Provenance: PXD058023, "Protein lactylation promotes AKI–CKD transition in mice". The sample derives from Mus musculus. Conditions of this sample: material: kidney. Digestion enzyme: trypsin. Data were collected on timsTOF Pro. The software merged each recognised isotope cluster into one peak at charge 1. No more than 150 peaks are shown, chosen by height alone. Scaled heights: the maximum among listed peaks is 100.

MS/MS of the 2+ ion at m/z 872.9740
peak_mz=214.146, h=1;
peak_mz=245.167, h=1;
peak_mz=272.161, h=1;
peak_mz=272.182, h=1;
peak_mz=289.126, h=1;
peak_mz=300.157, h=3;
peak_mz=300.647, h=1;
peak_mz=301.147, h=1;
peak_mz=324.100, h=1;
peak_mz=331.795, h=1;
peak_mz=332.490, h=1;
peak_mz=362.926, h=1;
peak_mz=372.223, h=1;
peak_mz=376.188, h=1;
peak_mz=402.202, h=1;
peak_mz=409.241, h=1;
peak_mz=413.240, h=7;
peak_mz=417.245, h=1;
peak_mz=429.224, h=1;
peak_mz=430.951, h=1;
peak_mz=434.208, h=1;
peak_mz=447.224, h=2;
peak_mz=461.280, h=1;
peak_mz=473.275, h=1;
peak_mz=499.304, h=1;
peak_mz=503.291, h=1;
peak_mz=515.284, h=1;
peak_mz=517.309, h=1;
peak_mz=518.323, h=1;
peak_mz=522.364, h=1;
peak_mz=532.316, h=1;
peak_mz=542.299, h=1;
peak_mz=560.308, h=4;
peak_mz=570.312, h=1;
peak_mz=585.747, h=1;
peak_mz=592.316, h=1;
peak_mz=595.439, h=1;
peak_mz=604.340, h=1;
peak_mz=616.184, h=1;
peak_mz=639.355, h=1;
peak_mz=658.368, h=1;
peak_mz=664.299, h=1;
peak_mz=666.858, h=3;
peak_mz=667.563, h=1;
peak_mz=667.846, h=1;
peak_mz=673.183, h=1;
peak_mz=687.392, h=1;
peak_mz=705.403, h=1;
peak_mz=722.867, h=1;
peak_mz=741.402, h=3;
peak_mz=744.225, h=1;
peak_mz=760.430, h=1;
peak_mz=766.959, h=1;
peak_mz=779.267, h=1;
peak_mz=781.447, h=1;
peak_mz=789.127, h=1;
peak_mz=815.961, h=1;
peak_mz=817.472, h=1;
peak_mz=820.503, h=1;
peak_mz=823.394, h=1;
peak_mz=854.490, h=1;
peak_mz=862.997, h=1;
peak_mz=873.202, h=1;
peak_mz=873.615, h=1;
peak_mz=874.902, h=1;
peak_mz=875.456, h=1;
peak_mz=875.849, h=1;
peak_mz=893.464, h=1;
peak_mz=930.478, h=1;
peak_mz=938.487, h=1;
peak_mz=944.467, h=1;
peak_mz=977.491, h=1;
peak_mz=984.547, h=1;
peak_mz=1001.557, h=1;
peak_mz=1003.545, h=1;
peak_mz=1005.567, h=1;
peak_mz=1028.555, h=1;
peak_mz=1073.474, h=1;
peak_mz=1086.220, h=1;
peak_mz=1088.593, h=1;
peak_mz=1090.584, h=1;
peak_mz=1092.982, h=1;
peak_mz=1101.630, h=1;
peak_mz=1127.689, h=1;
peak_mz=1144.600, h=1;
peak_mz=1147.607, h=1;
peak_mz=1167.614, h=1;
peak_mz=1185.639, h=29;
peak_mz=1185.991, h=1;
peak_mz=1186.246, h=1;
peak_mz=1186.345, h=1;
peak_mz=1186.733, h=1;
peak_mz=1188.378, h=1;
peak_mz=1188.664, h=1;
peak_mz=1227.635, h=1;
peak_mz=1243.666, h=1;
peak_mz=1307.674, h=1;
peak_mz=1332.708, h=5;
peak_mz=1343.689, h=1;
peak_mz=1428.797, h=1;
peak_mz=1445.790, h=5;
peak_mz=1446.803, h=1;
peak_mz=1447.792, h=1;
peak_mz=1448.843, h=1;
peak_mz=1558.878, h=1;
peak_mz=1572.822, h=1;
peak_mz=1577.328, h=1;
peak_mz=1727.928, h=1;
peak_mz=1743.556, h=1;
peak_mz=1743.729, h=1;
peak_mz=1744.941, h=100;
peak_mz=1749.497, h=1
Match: DAILFPSFIHSQK[hydroxyisobutyryl]R, low, 55%; or DALLFPSFIHSQK[hydroxyisobutyryl]R, very low, 30%; or anything else, very low, 15%
Mass alone cannot separate the I and L versions.
Measured neutral mass: 1743.933 Da
Annotation for the first candidate:
| m/z | ion |
|---|---|
| 517.309 | y3 |
| 604.340 | y4 |
| 741.402 | y5 |
| 854.490 | y6 |
| 1001.557 | y7 |
| 1088.593 | y8 |
| 1185.639 | y9 |
| 1332.708 | y10 |
| 666.858 | y10++ |
| 1445.790 | y11 |
| 1558.878 | y12 |
| 300.157 | b3 |
| 413.240 | b4 |
| 560.308 | b5 |
| 372.223 | y2-NH3 |
| 499.304 | y3-H2O |
| 542.299 | b5-H2O |
| 639.355 | b6-H2O |
| 272.161 | a3 |
| 532.316 | a5 |
| 1744.941 | parent |
| 1446.803 | y11 isotope |